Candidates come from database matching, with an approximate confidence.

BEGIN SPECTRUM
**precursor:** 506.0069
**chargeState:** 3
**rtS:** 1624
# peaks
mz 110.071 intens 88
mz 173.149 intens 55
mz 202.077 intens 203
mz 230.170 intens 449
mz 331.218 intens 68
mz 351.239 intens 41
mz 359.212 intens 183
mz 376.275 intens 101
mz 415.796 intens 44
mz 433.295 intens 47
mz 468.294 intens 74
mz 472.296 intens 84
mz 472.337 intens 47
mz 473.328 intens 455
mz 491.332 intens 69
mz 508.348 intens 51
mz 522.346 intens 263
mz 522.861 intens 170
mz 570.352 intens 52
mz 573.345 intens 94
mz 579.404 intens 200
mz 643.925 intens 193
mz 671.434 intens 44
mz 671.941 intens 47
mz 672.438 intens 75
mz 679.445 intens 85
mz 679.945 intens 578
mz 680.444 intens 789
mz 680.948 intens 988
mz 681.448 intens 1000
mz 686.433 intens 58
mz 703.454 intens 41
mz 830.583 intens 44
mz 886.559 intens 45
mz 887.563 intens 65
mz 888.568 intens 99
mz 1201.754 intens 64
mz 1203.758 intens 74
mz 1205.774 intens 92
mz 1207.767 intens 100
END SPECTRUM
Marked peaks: 230.17 intact tag | 331.22 a1 | 359.21 b1 | 376.28 y1 | 415.80 y3++ | 472.30 b2 | 472.34 y4++ | 473.33 y2 | 522.35 b5++ | 522.86 y5++ | 573.35 b3 | 579.40 y6++ | 686.43 b4 | 830.58 y3
Call: [+229.1629]-EITIK[+229.1629]PK[+229.1629] (99%)
Mods: a TMT 6/10/11-plex tag on the N-terminus, a TMT 6/10/11-plex tag on K5 and a TMT 6/10/11-plex tag on K7
Monoisotopic mass: 1515.0005 Da
Precursor error: -1.0 ppm
Bonds covered: 6 of 6
Source protein: Carboxypeptidase-like regulatory domain-containing protein (EU348_06510, A0A411DKG3)

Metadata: Species: Chryseobacterium sp. P567. Experimental condition: strain: WX1; material: cells; time: 24 h; medium: doxycycline degradation medium. enzyme=trypsin. For these measurements the instrument was Orbitrap Exploris 480 and fragmentation was done by HCD.